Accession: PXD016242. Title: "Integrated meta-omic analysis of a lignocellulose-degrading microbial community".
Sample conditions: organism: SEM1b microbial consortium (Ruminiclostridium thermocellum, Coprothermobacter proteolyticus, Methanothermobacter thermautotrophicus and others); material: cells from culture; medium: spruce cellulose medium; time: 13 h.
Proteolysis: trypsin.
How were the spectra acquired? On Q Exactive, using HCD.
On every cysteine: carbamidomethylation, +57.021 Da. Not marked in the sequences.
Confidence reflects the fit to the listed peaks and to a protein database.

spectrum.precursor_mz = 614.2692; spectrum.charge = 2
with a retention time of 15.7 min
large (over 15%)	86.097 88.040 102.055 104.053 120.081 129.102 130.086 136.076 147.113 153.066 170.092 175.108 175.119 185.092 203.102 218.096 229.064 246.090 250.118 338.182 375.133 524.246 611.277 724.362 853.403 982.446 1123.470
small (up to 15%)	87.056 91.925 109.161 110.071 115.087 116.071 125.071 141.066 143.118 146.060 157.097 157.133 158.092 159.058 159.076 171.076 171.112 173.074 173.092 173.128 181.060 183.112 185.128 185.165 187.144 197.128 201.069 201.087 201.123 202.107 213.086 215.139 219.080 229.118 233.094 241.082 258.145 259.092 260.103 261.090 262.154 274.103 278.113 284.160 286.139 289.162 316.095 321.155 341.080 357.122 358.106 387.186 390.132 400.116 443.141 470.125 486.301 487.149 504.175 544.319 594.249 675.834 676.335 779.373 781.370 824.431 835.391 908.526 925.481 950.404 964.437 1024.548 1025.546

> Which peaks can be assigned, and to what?
immonium L/I = 86.097; a1 = 87.056; immonium E = 102.055; immonium M = 104.053; immonium Y = 136.076; y1-NH3 = 158.092; LS-CO internal = 173.128; y1 = 175.119; LS-H2O internal = 183.112; LS internal = 201.123; a2 = 218.096; b2-NH3 = 229.064; ME-CO internal = 233.094; EE-H2O internal = 241.082; b2 = 246.090; LSG internal = 258.145; EE internal = 259.092; ME internal = 261.090; SGE internal = 274.103; y2-NH3 = 321.155; y2 = 338.182; b3-H2O = 357.122; b3-NH3 = 358.106; b3 = 375.133; ELSG internal = 387.186; MEE internal = 390.132; b4-NH3 = 487.149; b4 = 504.175; y4 = 524.246; y5-NH3 = 594.249; y5 = 611.277; y6 = 724.362; y7-H2O = 835.391; y7 = 853.403; y8-H2O = 964.437; y8 = 982.446

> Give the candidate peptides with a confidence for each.
NMEELSGEYR (confidence 0.99)

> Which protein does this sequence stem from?
Phenylacetate--CoA ligase (Cthe_2792, A3DJ62, Acetivibrio thermocellus), residues 357 to 366.

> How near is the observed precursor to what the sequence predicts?
The calculated m/z comes out at 614.2692, for an error of +0.1 ppm.